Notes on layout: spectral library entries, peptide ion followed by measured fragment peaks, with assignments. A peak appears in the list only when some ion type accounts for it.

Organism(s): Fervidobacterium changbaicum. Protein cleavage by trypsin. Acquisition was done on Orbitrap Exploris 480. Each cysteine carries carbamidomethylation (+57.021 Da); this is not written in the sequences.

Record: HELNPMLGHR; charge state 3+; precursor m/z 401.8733
158.09 <0.08> "y1-NH3"
175.12 <1.00> "y1"
239.11 <0.04> "a2"
267.11 <0.10> "b2"
369.20 <0.20> "y3"
380.19 <0.06> "b3"
466.24 <0.04> "a4"
477.21 <0.07> "b4-NH3"
482.28 <0.42> "y4"
494.23 <0.56> "b4"
613.32 <0.10> "y5"
Certainty: very strong

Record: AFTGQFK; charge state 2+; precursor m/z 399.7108
120.08 <1.00> "Imm-F"
129.10 <0.60> "y1-H2O"
130.09 <0.45> "y1-NH3"
147.11 <0.59> "y1"
191.12 <0.42> "a2"
219.11 <0.10> "b2"
276.17 <0.03> "y2-H2O"
287.13 <0.12> "internal TGQ"
294.18 <0.12> "y2"
355.19 <0.07> "y6-H2O²⁺"
405.22 <0.04> "y3-NH3"
479.26 <0.15> "y4"
580.31 <0.27> "y5"
727.38 <0.04> "y6"
Certainty: very strong

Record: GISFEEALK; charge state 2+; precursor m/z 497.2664
120.08 <0.20> "Imm-F"
129.10 <0.16> "y1-H2O"
130.09 <0.05> "y1-NH3"
143.12 <1.00> "a2"
147.11 <0.11> "y1"
171.11 <0.20> "b2"
173.13 <0.06> "internal IS-CO"
201.12 <0.05> "internal IS"
207.11 <0.18> "internal SF-CO"
235.11 <0.09> "internal SF"
240.13 <0.03> "b3-H2O"
258.14 <0.03> "b3"
260.20 <0.07> "y2"
312.12 <0.03> "internal EEA-H2O"
330.13 <0.05> "internal EEA"
331.23 <0.07> "y3"
460.27 <0.05> "y4"
589.32 <0.11> "y5"
736.39 <0.09> "y6"
823.42 <0.37> "y7"
Certainty: very strong